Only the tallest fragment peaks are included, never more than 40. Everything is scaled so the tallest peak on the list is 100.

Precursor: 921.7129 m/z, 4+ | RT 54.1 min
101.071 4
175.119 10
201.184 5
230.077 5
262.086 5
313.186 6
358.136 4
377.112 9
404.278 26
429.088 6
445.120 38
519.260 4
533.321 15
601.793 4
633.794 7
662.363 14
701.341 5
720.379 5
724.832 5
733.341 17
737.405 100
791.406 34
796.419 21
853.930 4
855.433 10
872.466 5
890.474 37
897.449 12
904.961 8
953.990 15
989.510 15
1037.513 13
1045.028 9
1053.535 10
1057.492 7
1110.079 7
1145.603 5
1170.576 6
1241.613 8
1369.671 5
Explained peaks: y(1) = 175.119; y(6) = 737.405; y(14)^2 = 796.419; y(15)^2 = 853.930; y(16)^2 = 897.449; y(17)^2 = 953.990; y(18)^2 = 989.510; y(19)^2 = 1053.535; y(20)^2 = 1110.079; y(21)^2 = 1145.603; b(1) = 404.278; b(2) = 533.321; b(3) = 662.363; b(4) = 791.406; b(5) = 890.474; b(6) = 1037.513; b(29)^3 = 1170.576; y(6)-NH3 = 720.379; y(19)-NH3^2 = 1045.028; b(5)-H2O = 872.466; internal ND = 230.077; internal M(ox)N = 262.086; internal QAL = 313.186; internal NDQ = 358.136; internal M(ox)ND = 377.112; Q immonium = 101.071
Leading candidate: (itraq8)-VEEEVM(ox)NDQALQALSDSLGTRQPDPQSHLR, probability 99%
Modified residues: an iTRAQ 8-plex tag on the N-terminus and oxidation on M6 | Mass error: +1.7 ppm | Bonds covered: 16 of 29 | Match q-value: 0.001 | Source protein: Calpastatin (Cast, P27321) | Residues: 318-347 | Measured neutral mass: 3682.822 Da | Order taken from the database: N7-Q9, S17-D24, P25-L29

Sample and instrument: The origin of the sample is Rattus rattus. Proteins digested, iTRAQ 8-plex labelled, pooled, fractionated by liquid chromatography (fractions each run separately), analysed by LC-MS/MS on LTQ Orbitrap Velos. The proteins had been digested by trypsin. Run on LTQ Orbitrap Velos, fragmented with HCD.